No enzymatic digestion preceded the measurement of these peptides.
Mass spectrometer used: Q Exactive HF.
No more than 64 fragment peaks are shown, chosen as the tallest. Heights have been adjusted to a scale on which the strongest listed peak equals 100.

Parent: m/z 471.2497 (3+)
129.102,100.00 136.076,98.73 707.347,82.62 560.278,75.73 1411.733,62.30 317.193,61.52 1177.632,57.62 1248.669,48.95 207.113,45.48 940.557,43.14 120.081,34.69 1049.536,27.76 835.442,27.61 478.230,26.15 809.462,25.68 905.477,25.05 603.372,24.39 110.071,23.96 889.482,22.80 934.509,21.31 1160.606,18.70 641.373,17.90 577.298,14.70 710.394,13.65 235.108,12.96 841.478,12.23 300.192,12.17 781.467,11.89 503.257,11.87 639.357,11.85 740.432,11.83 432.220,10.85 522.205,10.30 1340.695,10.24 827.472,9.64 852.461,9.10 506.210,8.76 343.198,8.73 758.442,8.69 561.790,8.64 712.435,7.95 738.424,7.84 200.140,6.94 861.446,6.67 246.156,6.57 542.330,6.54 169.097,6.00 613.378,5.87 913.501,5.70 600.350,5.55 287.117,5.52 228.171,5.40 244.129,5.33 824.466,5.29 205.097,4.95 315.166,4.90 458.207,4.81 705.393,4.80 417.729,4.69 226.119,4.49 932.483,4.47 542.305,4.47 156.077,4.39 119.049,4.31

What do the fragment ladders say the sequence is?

Precursor m/z = 471.2497, charge = 3+, neutral mass = 1410.727 Da.

y series, read from the C-terminus, beginning at water plus a proton (19.018):
y2 246.156: +227.138 = a gap that fits A + R, or L/I + N, or Q + V (order open)
y3 317.193: +71.037 = A
y4 432.220: +115.027 = D
y5 503.257: +71.037 = A
y6 560.278: +57.021 = G
y7 707.347: +147.069 = F
y8 835.442: +128.095 = K
y9 934.509: +99.067 = V
y10 1049.536: +115.027 = D
y11 1177.632: +128.096 = K
y12 1248.669: +71.037 = A
From the end of the y ladder to the whole peptide (MH+): 163.07 = Y

b-ion ladder, read starting at the N-terminus, from a single proton (1.007):
b2 235.108: +234.101 = a gap that fits A + Y, or F + S, or H + P (order open)
b4 478.230: +243.122 = a gap that fits D + K, or R + S (order open)
b5 577.298: +99.068 = V
b6 705.393: +128.095 = K
b7 852.461: +147.068 = F

Sequence with mass gaps: YAKDVKFGADA<gap 227.138>.

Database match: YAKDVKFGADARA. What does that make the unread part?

Gap 227.138 -> RA (227.138)
Calculated mass 1410.726 Da; observed 1410.727 Da.

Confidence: 99%
Interpreted peaks: 120.081 is imm F; 136.076 is imm Y; 200.140 is AK internal; 205.097 is FG internal; 207.113 is a(2); 228.171 is VK internal; 235.108 is b(2); 244.129 is KD internal; 246.156 is y(2); 315.166 is AKD internal; 317.193 is y(3); 343.198 is KDV internal; 417.729 is b(7)-H2O²⁺; 432.220 is y(4); 478.230 is b(4); 503.257 is y(5); 560.278 is y(6); 577.298 is b(5); 705.393 is b(6); 707.347 is y(7); 824.466 is a(7); 835.442 is y(8); 852.461 is b(7); 934.509 is y(9); 1049.536 is y(10); 1160.606 is y(11)-NH3; 1177.632 is y(11); 1248.669 is y(12); 1411.733 is precursor